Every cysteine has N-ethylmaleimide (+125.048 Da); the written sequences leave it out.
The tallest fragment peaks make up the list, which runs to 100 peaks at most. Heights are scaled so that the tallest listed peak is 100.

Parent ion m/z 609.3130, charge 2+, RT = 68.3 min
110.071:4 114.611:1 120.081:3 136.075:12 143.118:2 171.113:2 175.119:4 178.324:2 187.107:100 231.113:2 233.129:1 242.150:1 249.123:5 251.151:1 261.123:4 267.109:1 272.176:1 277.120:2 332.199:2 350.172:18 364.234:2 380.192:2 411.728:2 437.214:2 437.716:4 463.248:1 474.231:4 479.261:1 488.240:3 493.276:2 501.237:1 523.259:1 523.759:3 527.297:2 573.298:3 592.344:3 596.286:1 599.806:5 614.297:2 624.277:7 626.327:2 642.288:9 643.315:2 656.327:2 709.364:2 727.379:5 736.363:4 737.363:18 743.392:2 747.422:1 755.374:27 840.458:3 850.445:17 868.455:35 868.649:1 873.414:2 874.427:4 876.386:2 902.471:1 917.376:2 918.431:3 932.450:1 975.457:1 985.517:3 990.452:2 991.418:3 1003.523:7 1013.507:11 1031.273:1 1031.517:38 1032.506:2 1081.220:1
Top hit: EFVEHLIYPA
Conf.: 0.99
Modified residues: none
Elemental formula: C59H84N12O16
Monoisotopic mass: 1216.6128 Da
Precursor mass error: -1.1 ppm
Bond coverage: 5 of 9
Residues the ladder does not order: E1-F2, V3-H5, P9-A10
Fragment assignments:
| m/z | ion |
|---|---|
| 187.107 | y2 |
| 1031.517 | b8 |
| 868.455 | b7 |
| 755.374 | b6 |
| 350.172 | y3 |
| 737.363 | b6-18 |
| 850.445 | b7-18 |
| 136.075 | imm Y |
| 1013.507 | b8-18 |
| 642.288 | b5 |
| 624.277 | b5-18 |
| 1003.523 | a8 |
| 727.379 | a6 |
| 249.123 | a2 |
| 261.123 | int YP |
| 110.071 | imm H |
| 840.458 | a7 |
| 120.081 | imm F |
| 277.120 | b2 |
| 380.192 | int EHL |
| 493.276 | int EHLI |
| 364.234 | int HLI |
| 614.297 | a5 |
| 527.297 | int HLIY |
| 233.129 | int YP-28 |
| 267.109 | int EH |
| 479.261 | int VEHL |
| 251.151 | int HL |

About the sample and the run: Species listed for the study: Yarrowia lipolytica and Rhodotorula toruloides. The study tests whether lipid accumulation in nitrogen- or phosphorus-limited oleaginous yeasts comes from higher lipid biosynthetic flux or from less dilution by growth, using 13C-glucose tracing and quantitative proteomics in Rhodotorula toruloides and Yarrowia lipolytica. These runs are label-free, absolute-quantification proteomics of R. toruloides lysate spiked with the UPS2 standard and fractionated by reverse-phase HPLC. The sample: strain: IFO0880; material: cells; method: label-free data-dependent acquisition, Orbitrap Fusion Lumos. Digestion of the proteins employed trypsin. Precursors were fragmented using HCD.